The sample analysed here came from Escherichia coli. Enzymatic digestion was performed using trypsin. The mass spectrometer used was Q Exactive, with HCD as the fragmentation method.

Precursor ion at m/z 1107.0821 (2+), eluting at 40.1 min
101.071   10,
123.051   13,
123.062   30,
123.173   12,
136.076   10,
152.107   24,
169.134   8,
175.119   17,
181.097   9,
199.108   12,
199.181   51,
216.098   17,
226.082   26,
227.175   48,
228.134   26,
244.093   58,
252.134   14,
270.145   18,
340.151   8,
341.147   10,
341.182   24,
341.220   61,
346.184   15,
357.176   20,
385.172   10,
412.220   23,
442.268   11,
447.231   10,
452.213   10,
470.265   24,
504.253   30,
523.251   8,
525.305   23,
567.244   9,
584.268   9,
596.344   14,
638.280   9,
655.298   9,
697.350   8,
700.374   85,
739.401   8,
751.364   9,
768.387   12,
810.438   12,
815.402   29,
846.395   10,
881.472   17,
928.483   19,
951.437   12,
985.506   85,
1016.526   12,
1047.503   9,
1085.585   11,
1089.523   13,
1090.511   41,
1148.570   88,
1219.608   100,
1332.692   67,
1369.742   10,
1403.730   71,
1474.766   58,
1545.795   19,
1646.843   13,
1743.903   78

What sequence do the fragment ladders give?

Converting the precursor at m/z 1107.0821 (2+) to neutral mass gives 2212.150 Da.

y ions: C-terminus first, starting mass water plus a proton (19.018):
y1 175.119: +156.101 = R
y3 346.184: +171.065 = a mass that would fit G + N
y4 447.231: +101.047 = T
y5 504.253: +57.022 = G
y? 700.374: +196.121 = a mass that would fit P + V
y? 815.402: +115.028 = D
y? 928.483: +113.081 = L/I
y? 985.506: +57.023 = G
y? 1148.570: +163.064 = Y
y? 1219.608: +71.038 = A
y? 1332.692: +113.084 = L/I
y? 1403.730: +71.038 = A
y? 1474.766: +71.036 = A
y? 1545.795: +71.029 = A
y? 1646.843: +101.048 = T
y? 1743.903: +97.060 = P
From the last y ion to the whole peptide (MH+): 469.25 = an open gap

b ladder, read from the N-terminal end, beginning with a proton (1.007):
b2 227.175: +226.168 = a mass that would fit L/I + L/I
b3 341.220: +114.045 = N
b4 470.265: +129.045 = E
b? 739.401: +269.136 = an open gap
b? 810.438: +71.037 = A
b? 881.472: +71.034 = A

What the steps support is {226.168}NEPTAAALAYGLD{196.121}GT{171.065}R; they leave the rest open. Read L as L or I.

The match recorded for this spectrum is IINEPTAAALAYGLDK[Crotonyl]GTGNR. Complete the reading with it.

II weighs 226.168, for the gap of 226.168.
K[Crotonyl] weighs 196.121, for the gap of 196.121.
GN weighs 171.064, for the gap of 171.065.
The whole peptide comes to 2212.149 Da, against 2212.150 measured.

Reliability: near certain, 99%
Peak labels:
- 175.119: y1
- 346.184: y3
- 447.231: y4
- 504.253: y5
- 700.374: y6
- 815.402: y7
- 928.483: y8
- 985.506: y9
- 1148.570: y10
- 1219.608: y11
- 1332.692: y12
- 1403.730: y13
- 1474.766: y14
- 1545.795: y15
- 1646.843: y16
- 1743.903: y17
- 227.175: b2
- 341.220: b3
- 470.265: b4
- 739.401: b7
- 810.438: b8
- 881.472: b9
- 199.181: a2
- 442.268: a4
- 181.097: PT-H2O internal
- 199.108: PT internal
- 216.098: GTG internal
- 226.082: NE-H2O internal
- 228.134: IN internal
- 244.093: NE internal
- 252.134: PTA-H2O internal
- 270.145: PTA internal
- 341.147: NEP internal
- 341.182: PTAA internal
- 357.176: INE internal
- 412.220: K[Crotonyl]GTG internal
- 525.305: PTAAAL internal
- 136.076: Y immonium